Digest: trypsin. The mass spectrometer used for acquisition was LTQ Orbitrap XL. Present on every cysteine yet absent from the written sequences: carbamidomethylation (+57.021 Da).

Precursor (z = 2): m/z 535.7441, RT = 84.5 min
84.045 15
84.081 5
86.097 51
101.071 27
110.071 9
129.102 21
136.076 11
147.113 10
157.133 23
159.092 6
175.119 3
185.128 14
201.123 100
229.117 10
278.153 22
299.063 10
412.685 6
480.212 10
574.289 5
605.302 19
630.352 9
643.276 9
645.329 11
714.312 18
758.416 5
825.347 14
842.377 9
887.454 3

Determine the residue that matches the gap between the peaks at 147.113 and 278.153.
The spacing comes out at 131.040. That corresponds to methionine (M), residue mass 131.040.

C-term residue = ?
Lysine, symbol K.

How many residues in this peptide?
Length: 9 residues.

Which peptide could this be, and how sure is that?
1. DIQAYSDMK (almost certain, 99%)

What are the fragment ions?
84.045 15 immonium Q-17
84.081 5 immonium K-17
86.097 51 immonium L/I
101.071 27 immonium Q
110.071 9 ?
129.102 21 y1-18
136.076 11 immonium Y
147.113 10 y1
157.133 23 ?
159.092 6 ?
175.119 3 ?
185.128 14 ?
201.123 100 a2
229.117 10 b2
278.153 22 y2
299.063 10 ?
412.685 6 y7-18(2+)
480.212 10 y4
574.289 5 ?
605.302 19 ?
630.352 9 ?
643.276 9 y5
645.329 11 ?
714.312 18 y6
758.416 5 ?
825.347 14 y7-17
842.377 9 y7
887.454 3 ?

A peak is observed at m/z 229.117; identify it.
m/z 229.117 corresponds to b2, i.e. the first 2 residues (DI), charge 1+.